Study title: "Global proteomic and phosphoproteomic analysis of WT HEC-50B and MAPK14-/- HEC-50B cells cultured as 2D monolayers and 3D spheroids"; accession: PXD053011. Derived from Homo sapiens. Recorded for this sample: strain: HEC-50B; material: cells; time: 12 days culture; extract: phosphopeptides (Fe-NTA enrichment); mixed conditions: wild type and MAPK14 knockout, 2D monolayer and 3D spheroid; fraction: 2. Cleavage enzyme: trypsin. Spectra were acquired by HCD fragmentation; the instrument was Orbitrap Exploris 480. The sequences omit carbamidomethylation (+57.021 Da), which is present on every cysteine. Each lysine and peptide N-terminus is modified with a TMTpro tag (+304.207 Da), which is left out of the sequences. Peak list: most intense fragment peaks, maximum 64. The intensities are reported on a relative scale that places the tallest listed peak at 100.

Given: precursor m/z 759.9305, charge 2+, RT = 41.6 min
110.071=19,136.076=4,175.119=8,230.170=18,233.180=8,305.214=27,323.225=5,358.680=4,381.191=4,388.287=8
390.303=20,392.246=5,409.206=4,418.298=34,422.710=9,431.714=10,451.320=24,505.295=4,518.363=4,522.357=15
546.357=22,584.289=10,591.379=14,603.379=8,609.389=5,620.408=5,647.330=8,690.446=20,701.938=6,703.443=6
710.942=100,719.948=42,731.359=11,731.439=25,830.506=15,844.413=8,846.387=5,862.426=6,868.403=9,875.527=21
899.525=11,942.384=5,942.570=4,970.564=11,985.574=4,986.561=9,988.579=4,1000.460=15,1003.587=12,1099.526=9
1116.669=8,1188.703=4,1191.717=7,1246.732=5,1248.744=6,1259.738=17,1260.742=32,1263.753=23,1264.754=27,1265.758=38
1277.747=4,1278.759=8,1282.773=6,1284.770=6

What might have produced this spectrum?
LQGQVS(+79.97)AK
Match probability: 0.99

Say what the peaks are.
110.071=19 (?),136.076=4 (?),175.119=8 (?),230.170=18 (?),233.180=8 (?),305.214=27 (tag ion),323.225=5 (?),358.680=4 (?),381.191=4 (?),388.287=8 (?)
390.303=20 (a1),392.246=5 (?),409.206=4 (?),418.298=34 (b1),422.710=9 (?),431.714=10 (?),451.320=24 (y1),505.295=4 (?),518.363=4 (a2),522.357=15 (y2)
546.357=22 (b2),584.289=10 (?),591.379=14 (y3-H3PO4),603.379=8 (b3),609.389=5 (?),620.408=5 (?),647.330=8 (?),690.446=20 (y4-H3PO4),701.938=6 (?),703.443=6 (a4)
710.942=100 (precursor-H3PO4++),719.948=42 (?),731.359=11 (?),731.439=25 (b4),830.506=15 (b5),844.413=8 (?),846.387=5 (?),862.426=6 (?),868.403=9 (?),875.527=21 (y6-H3PO4)
899.525=11 (b6-H3PO4),942.384=5 (?),942.570=4 (?),970.564=11 (b7-H3PO4),985.574=4 (?),986.561=9 (?),988.579=4 (?),1000.460=15 (?),1003.587=12 (y7-H3PO4),1099.526=9 (?)
1116.669=8 (?),1188.703=4 (?),1191.717=7 (?),1246.732=5 (?),1248.744=6 (?),1259.738=17 (?),1260.742=32 (?),1263.753=23 (?),1264.754=27 (?),1265.758=38 (?)
1277.747=4 (?),1278.759=8 (?),1282.773=6 (?),1284.770=6 (?)

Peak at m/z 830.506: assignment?
m/z 830.506 = b5; the first 5 residues (LQGQV), charge 1+.

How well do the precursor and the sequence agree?
The calculated m/z equals 759.9305; accordingly, the error equals 0.0 ppm.